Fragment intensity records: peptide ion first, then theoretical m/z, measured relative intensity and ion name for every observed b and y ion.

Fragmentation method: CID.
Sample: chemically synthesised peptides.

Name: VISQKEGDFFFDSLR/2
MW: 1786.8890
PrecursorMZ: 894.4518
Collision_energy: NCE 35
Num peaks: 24
375.24 21 y3+
428.25 3 b4+
490.26 6 y4+
556.35 6 b5+
637.33 14 y5+
680.83 16 y11++
685.39 15 b6+
742.41 4 b7+
744.86 4 y12++
784.40 17 y6+
788.38 100 y13++
844.92 9 y14++
857.44 33 b8+
931.47 50 y7+
1004.50 5 b9+
1046.49 8 y8+
1103.52 52 y9+
1151.57 5 b10+
1232.56 61 y10+
1298.64 3 b11+
1360.65 19 y11+
1413.67 18 b12+
1575.74 5 y13+
1613.78 3 b14+

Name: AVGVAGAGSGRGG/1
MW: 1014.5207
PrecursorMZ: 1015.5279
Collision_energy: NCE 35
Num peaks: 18
327.20 1 b4+
346.18 3 y4+
398.24 5 b5+
433.22 3 y5+
455.26 7 b6+
490.24 8 y6+
526.30 11 b7+
561.27 7 y7+
583.32 14 b8+
618.30 18 y8+
670.35 6 b9+
689.33 12 y9+
727.37 2 b10+
788.40 10 y10+
845.42 16 y11+
883.47 100 b11+
940.50 17 b12+
944.49 7 y12+

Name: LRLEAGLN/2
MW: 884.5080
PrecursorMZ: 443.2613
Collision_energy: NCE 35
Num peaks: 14
133.06 19 y1+
246.14 4 y2+
270.19 5 b2+
303.17 6 y3+
374.20 9 y4+
377.23 13 b7++
383.28 3 b3+
386.72 2 y7++
503.25 2 y5+
512.32 12 b4+
583.36 13 b5+
616.33 5 y6+
640.38 9 b6+
753.46 100 b7+